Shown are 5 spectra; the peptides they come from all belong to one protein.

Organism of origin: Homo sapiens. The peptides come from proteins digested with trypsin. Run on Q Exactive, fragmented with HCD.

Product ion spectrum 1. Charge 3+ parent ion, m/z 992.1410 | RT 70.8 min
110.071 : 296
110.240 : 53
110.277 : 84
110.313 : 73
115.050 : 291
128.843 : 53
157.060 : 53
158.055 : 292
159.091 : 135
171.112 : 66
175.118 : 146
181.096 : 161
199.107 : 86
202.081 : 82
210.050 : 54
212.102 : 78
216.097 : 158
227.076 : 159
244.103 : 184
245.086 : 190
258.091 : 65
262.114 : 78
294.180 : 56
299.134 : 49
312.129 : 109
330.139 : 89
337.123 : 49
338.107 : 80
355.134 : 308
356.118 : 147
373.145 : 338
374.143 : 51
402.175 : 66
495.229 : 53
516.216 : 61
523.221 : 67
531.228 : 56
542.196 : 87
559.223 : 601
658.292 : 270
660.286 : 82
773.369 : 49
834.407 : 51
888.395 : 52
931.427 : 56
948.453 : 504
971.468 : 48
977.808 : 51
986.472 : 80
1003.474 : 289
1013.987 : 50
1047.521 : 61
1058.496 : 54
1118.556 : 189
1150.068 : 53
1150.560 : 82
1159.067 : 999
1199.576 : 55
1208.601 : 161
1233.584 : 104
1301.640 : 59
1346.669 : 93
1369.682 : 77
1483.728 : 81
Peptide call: [Carbamyl]-NSQWVPTLPNSSHHLDAVPC[Carbamidomethyl]STTINR 90%
Interpreted peaks:
- 1159.067: y21²⁺
- 559.223: b4
- 948.453: y8
- 373.145: b3
- 355.134: b3-H2O
- 110.071: immonium H
- 158.055: b1
- 1003.474: y18²⁺
- 658.292: b5
- 245.086: b2
- 1118.556: y10
- 1208.601: y22²⁺
- 181.096: internal-PT-H2O
- 227.076: b2-H2O
- 216.097: internal-SQ
- 356.118: b3-NH3
- 175.118: y1
- 159.091: immonium W
- 312.129: internal-SSH
- 1233.584: y11
- 1346.669: y12
- 542.196: b4-NH3
- 199.107: internal-PT
- 202.081: internal-NS
- 660.286: internal-PNSSHH
- 1150.560: y21-NH3²⁺
- 1483.728: y13
- 986.472: parent-NH3³⁺
- 212.102: internal-PN
- 523.221: internal-PNSSH
- 402.175: internal-SQW
- 171.112: internal-AV
- 258.091: internal-PC[Carbamidomethyl]
- 1047.521: y9
- 1301.640: y23²⁺
- 531.228: a4
- 931.427: y8-NH3
- 1150.068: y21-H2O²⁺
- 1013.987: b18²⁺
- 299.134: internal-PNS

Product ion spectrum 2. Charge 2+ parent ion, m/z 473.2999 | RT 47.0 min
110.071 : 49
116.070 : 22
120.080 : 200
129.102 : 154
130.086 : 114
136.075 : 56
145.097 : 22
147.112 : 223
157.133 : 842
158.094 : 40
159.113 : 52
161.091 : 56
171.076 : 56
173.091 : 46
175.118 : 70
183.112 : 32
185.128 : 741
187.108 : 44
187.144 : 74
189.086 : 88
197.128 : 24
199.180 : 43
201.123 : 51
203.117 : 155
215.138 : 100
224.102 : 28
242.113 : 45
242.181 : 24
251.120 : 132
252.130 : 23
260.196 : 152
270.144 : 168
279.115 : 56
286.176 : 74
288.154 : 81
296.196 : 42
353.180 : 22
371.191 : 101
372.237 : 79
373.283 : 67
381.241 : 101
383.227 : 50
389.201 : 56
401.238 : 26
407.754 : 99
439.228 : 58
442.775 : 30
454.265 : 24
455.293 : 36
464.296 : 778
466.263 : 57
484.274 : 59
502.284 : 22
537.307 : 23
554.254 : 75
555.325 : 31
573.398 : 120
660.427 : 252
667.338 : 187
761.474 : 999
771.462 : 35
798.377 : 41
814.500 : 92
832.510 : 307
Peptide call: LATSVTLLK 99%
Interpreted peaks:
- 761.474: y7
- 157.133: a2
- 464.296: parent-H2O²⁺
- 185.128: b2
- 832.510: y8
- 660.427: y6
- 147.112: y1
- 270.144: internal-TSV-H2O
- 129.102: y1-H2O
- 260.196: y2
- 573.398: y5
- 130.086: y1-NH3
- 381.241: y7²⁺
- 215.138: internal-TL
- 407.754: y8-H2O²⁺
- 814.500: y8-H2O
- 189.086: internal-TS
- 288.154: internal-TSV
- 372.237: y7-H2O²⁺
- 187.144: internal-TL-CO
- 286.176: b3
- 373.283: y3
- 389.201: internal-TSVT
- 171.076: internal-TS-H2O
- 161.091: internal-TS-CO
- 159.113: internal-SV-CO
- 201.123: internal-VT
- 173.091: internal-AT
- 187.108: internal-SV
- 183.112: internal-VT-H2O
- 401.238: internal-SVTL
- 197.128: internal-TL-H2O
- 454.265: b5-H2O
- 145.097: internal-AT-CO

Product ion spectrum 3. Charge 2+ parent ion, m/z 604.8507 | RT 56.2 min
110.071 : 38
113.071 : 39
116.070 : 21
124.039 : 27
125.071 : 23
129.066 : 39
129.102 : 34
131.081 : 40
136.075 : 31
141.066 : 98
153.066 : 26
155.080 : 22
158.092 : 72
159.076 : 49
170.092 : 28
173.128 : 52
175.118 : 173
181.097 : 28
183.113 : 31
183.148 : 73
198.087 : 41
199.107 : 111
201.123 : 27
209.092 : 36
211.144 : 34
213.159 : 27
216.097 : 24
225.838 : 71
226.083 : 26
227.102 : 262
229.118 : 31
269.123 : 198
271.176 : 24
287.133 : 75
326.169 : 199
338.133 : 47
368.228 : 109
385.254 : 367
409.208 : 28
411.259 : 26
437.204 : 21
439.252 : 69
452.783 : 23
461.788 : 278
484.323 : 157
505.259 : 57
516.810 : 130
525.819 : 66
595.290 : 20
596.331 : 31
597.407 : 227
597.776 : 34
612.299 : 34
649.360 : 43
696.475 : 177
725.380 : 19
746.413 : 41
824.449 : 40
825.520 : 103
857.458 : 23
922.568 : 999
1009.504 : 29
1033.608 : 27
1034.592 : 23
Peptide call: ASQPEVLVPIR 99%
Interpreted peaks:
- 922.568: y8
- 385.254: y3
- 461.788: y8²⁺
- 227.102: internal-PE
- 597.407: y5
- 326.169: internal-PEV
- 269.123: b3-H2O
- 696.475: y6
- 175.118: y1
- 484.323: y4
- 516.810: y9-H2O²⁺
- 199.107: internal-PE-CO
- 368.228: y3-NH3
- 825.520: y7
- 141.066: b2-H2O
- 287.133: b3
- 183.148: internal-PI-CO
- 158.092: y1-NH3
- 439.252: internal-PEVL
- 525.819: y9²⁺
- 159.076: b2
- 198.087: internal-SQ-H2O
- 824.449: b8
- 131.081: a2
- 209.092: internal-PE-H2O
- 612.299: b6
- 211.144: internal-PI
- 229.118: internal-EV
- 201.123: internal-EV-CO
- 1033.608: y9-NH3
- 213.159: internal-VL
- 216.097: internal-SQ
- 271.176: y2-NH3
- 452.783: y8-H2O²⁺
- 1034.592: b10
- 725.380: b7

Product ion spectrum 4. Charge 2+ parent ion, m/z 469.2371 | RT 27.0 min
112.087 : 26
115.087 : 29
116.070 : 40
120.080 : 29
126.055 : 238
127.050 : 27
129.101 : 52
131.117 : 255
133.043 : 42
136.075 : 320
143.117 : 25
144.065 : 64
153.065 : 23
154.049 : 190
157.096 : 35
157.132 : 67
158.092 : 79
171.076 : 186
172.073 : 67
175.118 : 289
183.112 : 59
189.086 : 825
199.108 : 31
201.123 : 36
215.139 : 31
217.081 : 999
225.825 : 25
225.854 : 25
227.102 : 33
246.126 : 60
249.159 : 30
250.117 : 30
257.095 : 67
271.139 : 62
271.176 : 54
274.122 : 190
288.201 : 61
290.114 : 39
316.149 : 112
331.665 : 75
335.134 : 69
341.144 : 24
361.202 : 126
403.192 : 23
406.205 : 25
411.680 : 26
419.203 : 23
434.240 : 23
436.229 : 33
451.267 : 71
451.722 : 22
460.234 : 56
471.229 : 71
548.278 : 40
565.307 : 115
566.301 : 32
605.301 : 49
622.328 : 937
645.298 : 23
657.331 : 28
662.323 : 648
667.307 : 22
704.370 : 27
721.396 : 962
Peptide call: SEVGNYLR 99%
Interpreted peaks:
- 217.081: b2
- 721.396: y6
- 622.328: y5
- 189.086: a2
- 136.075: immonium Y
- 175.118: y1
- 361.202: y6²⁺
- 565.307: y4
- 316.149: b3
- 158.092: y1-NH3
- 451.267: y3
- 335.134: internal-GNY
- 271.139: internal-VGN
- 288.201: y2
- 460.234: parent-H2O²⁺
- 271.176: y2-NH3
- 129.101: internal-VG-CO
- 605.301: y5-NH3
- 548.278: y4-NH3
- 157.096: internal-VG
- 704.370: y6-NH3
- 112.087: immonium R-NH3
- 434.240: y3-NH3

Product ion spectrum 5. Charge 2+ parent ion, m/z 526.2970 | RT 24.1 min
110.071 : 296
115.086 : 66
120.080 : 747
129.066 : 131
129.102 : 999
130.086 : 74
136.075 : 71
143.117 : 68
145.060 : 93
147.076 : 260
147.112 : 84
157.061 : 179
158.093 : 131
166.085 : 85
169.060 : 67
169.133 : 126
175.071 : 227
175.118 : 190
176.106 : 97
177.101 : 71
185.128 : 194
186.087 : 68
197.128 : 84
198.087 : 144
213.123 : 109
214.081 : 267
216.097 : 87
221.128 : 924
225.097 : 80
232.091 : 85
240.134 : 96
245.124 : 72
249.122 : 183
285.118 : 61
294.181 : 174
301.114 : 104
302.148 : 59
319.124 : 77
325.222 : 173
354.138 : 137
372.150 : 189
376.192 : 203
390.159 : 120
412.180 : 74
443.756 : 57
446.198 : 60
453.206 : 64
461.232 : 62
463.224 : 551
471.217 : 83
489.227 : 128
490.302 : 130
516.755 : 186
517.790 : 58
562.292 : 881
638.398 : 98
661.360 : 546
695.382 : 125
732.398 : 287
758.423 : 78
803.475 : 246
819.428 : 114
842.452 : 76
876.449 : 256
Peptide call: TFGQKPVKF 90%
Interpreted peaks:
- 221.128: a2
- 562.292: b5
- 120.080: immonium F
- 803.475: y7
- 249.122: b2
- 294.181: y2
- 325.222: internal-KPV
- 490.302: y4
- 166.085: y1
- 758.423: b7
- 517.790: parent-NH3²⁺
- 443.756: b8²⁺

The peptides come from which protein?
SWI/SNF-related matrix-associated actin-dependent regulator of chromatin subfamily B member 1 (SMARCB1, Q12824).

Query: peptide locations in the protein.
TFGQKPVKF (9-17), SEVGNYLR (30-37), LATSVTLLK (84-92), NSQWVPTLPNSSHHLDAVPCSTTINR (128-153), ASQPEVLVPIR (180-190).

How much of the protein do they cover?
Sequence coverage is 16% (63 of 385 residues).